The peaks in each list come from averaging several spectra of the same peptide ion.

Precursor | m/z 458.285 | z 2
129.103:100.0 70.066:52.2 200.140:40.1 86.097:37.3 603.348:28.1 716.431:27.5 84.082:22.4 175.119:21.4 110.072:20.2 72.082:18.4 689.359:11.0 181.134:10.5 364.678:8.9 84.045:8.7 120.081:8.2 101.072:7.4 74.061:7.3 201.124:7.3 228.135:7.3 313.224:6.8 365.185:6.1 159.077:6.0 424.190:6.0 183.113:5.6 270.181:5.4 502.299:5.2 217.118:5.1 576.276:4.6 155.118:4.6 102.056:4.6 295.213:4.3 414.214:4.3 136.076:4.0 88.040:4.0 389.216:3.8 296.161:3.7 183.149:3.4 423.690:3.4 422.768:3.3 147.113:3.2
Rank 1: AKITLVDR, near certain
Calculated mass: 914.5549 Da
Order not fixed by the main ion series: V6-D7
Fragment matches: y1+ at 175.119, y3+ at 389.216, y4+ at 502.299, y5+ at 603.348, y6+ at 716.431, y7++ at 422.768, b2+ at 200.140, b3+ at 313.224, b2-NH3+ at 183.113, b3-H2O+ at 295.213, imm. V at 72.082, imm. T at 74.061, imm. K-NH3 at 84.082, imm. L/I at 86.097, imm. D at 88.040

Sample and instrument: This sample is of Escherichia coli origin. Fragmentation was done with HCD.